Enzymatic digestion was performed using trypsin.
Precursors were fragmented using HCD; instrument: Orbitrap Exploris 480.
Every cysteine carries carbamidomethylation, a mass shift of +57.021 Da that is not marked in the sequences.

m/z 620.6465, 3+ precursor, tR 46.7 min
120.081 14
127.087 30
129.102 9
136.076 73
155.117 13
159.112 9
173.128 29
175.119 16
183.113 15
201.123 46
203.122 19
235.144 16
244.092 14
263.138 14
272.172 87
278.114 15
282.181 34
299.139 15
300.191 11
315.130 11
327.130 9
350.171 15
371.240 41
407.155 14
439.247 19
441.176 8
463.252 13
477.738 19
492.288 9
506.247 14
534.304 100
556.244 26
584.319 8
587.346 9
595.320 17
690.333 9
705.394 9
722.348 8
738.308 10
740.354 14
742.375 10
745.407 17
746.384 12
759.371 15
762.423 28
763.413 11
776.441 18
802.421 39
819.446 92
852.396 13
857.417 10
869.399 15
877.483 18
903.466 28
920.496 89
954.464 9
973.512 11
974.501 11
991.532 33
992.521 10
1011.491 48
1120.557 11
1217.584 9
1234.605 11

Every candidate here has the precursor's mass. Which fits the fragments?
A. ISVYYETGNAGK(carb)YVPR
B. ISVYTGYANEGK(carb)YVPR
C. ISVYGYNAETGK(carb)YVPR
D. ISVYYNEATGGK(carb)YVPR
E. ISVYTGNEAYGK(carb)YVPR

Final answer: D, ISVYYNEATGGK(carb)YVPR. How many b and y ions does each candidate match? 10 for A, 9 for B, 10 for C, 16 for D and 9 for E.

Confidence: fairly confident
Interpreted peaks: 175.12: y1; 272.17: y2; 371.24: y3; 534.30: y4; 705.39: y5; 762.42: y6; 819.45: y7; 920.50: y8; 991.53: y9; 1120.56: y10; 1234.61: y11; 201.12: b2; 300.19: b3; 463.25: b4; 740.35: b6; 869.40: b7; 745.41: y6-NH3; 802.42: y7-NH3; 903.47: y8-NH3; 973.51: y9-H2O; 974.50: y9-NH3; 1217.58: y11-NH3; 690.33: y12-H2O^2+; 183.11: b2-H2O; 282.18: b3-H2O; 722.35: b6-H2O; 173.13: a2; 235.14: int VY-CO; 244.09: int NE; 263.14: int VY; 278.11: int YN; 315.13: int NEA; 350.17: int SVY; 407.16: int YNE; 441.18: int YYN; 136.08: imm. Y